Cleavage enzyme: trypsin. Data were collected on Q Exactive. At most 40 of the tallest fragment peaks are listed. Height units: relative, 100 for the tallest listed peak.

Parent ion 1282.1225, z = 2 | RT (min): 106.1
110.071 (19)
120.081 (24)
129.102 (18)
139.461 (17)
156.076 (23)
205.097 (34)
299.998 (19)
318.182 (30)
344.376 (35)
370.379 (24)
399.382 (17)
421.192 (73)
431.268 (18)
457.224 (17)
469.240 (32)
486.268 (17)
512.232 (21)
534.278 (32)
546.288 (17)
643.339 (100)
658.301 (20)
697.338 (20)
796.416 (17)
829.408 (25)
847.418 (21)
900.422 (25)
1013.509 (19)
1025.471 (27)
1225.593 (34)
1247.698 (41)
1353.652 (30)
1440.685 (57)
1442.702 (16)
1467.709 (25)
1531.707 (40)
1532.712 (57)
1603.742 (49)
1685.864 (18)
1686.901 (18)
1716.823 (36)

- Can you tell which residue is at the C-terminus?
  That is histidine (H).

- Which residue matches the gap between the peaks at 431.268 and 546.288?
  The separation is 115.020, consistent with aspartate (D) at residue mass 115.027.

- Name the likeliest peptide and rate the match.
  GFIIDDSVLYSGASLNDVYLHQH (prob. 99%)

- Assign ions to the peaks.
  - 156.08: y1
- 421.19: y3
- 534.28: y4
- 697.34: y5
- 796.42: y6
- 1025.47: y8
- 1225.59: y10
- 1353.65: y12
- 1440.69: y13
- 1603.74: y14
- 1716.82: y15
- 205.10: b2
- 318.18: b3
- 431.27: b4
- 546.29: b5
- 847.42: b8
- 829.41: b8-H2O
- 110.07: immonium H
- 120.08: immonium F